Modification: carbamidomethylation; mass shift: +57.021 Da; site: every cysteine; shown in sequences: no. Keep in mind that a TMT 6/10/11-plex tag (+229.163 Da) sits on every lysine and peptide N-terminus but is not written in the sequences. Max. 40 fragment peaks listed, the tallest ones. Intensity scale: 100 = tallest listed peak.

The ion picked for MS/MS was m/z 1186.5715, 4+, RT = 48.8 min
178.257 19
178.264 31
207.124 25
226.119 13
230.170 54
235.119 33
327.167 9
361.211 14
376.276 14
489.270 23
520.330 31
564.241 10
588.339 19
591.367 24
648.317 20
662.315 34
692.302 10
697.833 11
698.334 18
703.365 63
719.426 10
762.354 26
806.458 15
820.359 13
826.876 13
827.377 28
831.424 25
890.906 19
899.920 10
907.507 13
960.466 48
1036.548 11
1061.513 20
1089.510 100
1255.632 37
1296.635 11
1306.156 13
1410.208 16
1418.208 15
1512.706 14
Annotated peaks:
m/z 376.276: y1 +K
m/z 520.330: y3 +GS
m/z 591.367: y4 +A
m/z 719.426: y5 +Q
m/z 806.458: y6 +S
m/z 907.507: y7 +T
m/z 1036.548: y8 +E
m/z 1296.635: y10 +EM
m/z 1512.706: y12 +SE
m/z 1418.208: y22 2+
m/z 361.211: b1 +M
m/z 489.270: b2 +Q
m/z 588.339: b3 +V
m/z 703.365: b4 +D
m/z 831.424: b5 +Q
m/z 960.466: b6 +E
m/z 1089.510: b7 +E
m/z 662.315: b9 2+ +PH
m/z 697.833: b10 2+ +A
m/z 762.354: b11 2+ +E
m/z 826.876: b12 2+ +E
m/z 890.906: b13 2+ +Q
m/z 1061.513: a7
m/z 207.124: internal-PH-CO
m/z 226.119: internal-QP
m/z 235.119: internal-PH
m/z 327.167: internal-PQT
m/z 564.241: internal-PHAEE
m/z 692.302: internal-PHAEEQ
m/z 230.170: whole tag
m/z 698.334: b10 2+ isotope
What it could be: {"MQVDQEEPHAEEQQPQTPAENKVESEEMETSQAGSK": "almost certain"}
Molecular formula: C188[13C]12H319N50[15N]3O75S2
Matched intensity: 80%
Bond coverage: 22 of 35
Measured neutral mass: 4742.257 Da
Order not fixed by the main ion series: P8-H9, P15-E24, S25-E26, E27-M28, G34-S35

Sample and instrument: Source organism: Cricetulus griseus. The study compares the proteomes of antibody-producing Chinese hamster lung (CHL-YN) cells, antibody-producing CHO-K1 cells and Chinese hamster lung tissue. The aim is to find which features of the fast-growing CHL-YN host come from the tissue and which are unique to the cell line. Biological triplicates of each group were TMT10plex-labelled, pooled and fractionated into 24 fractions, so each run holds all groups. Sample details: tmt channels: CHO-K1-IgG cells, CHL-YN-IgG cells, lung tissue (triplicates); fraction: 24. The protease here was trypsin. Spectra from Orbitrap Fusion Lumos, fragmentation method HCD.